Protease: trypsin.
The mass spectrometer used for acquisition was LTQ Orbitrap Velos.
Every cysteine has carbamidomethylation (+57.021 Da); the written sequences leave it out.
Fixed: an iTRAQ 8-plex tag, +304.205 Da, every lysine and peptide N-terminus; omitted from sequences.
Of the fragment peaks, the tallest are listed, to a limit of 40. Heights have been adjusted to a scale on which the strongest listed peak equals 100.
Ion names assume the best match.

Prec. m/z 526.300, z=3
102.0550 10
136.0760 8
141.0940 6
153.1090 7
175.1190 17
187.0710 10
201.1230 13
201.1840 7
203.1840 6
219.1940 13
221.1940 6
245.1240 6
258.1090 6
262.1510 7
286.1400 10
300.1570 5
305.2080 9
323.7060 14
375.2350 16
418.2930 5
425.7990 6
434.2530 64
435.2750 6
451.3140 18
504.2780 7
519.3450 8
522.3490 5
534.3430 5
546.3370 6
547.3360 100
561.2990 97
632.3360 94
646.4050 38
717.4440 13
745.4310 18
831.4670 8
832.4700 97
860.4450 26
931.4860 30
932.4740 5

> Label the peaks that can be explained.
547.3360  b2
832.4700  b5
561.2990  y5
632.3360  y6
434.2530  b1
646.4050  b3
931.4860  y9
860.4450  y8
175.1190  y1
375.2350  y3
717.4440  b4
201.1230  int(LS)
286.1400  int(VAD)
102.0550  immonium E
187.0710  int(AD)
519.3450  a2
262.1510  y2
504.2780  y4
258.1090  int(AGE)
245.1240  y2-NH3
300.1570  int(ADI)

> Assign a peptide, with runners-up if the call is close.
EIVADIAGELSR
Conf.: 99%

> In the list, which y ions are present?
y1, y2, y3, y4, y5, y6, y8 and y9.

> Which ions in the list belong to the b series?
b1, b2, b3, b4 and b5.